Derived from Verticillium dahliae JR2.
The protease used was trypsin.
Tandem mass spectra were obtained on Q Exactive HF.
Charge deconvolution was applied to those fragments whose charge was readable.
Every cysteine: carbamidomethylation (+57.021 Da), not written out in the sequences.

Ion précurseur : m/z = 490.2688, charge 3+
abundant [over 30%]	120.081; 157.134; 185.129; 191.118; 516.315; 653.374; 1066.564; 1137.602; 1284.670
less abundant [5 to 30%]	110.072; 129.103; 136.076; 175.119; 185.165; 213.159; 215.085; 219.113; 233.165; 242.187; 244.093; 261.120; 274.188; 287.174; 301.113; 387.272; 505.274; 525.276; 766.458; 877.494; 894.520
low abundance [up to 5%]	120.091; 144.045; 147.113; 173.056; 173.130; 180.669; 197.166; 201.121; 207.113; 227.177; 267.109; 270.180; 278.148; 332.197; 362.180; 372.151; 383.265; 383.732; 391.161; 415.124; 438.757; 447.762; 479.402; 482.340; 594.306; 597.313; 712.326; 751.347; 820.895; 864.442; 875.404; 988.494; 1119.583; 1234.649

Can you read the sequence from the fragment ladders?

Precursor m/z 490.2688 at 3+ works out to 1467.785 Da neutral mass.

Starting from water plus a proton (19.018), the y series reads from the C-terminus:
y1 175.119: +156.101 = R
y2 274.188: +99.069 = V
y3 387.272: +113.084 = L/I
y4 516.315: +129.043 = E
y5 653.374: +137.059 = H
y6 766.458: +113.084 = L/I
y7 894.520: +128.062 = Q
y9 1066.564: +172.044 = a gap, perhaps D + G
y10 1137.602: +71.038 = A
y11 1284.670: +147.068 = F
What remains between the final y ion and the whole peptide (MH+)? 184.12 = a gap, perhaps A + L/I

The b ladder begins at 1.007 (a proton) and is read from the N-terminus:
b2 185.129: +184.122 = a gap, perhaps A + L/I
b3 332.197: +147.068 = F

Result: {184.122}FA{172.044}QLHELVR, incomplete where a mass is shown. Any L could be I.

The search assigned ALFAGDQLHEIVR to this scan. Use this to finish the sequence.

184.122: AL, 184.121 by calculation
172.044: GD, 172.048 by calculation
Calculated mass 1467.783 Da; observed 1467.785 Da.

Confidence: 0.99
Assigned peaks:
ion	m/z
immonium H	110.072
immonium F	120.081
a(2)	157.134
int. GD	173.056
y(1)	175.119
b(2)	185.129
int. IV-CO	185.165
int. FA-CO	191.118
int. IV	213.159
int. FA	219.113
int. DQ	244.093
int. HE	267.109
y(2)	274.188
int. GDQ	301.113
b(3)	332.197
int. AGDQ	372.151
y(6)^2	383.732
y(3)	387.272
int. FAGD	391.161
y(7)-H2O^2	438.757
y(7)^2	447.762
y(8)^2	505.274
y(4)	516.315
y(9)-NH3^2	525.276
y(5)	653.374
y(6)	766.458
y(7)-NH3	877.494
y(7)	894.520
y(9)	1066.564
y(10)-H2O	1119.583
y(10)	1137.602
y(11)	1284.670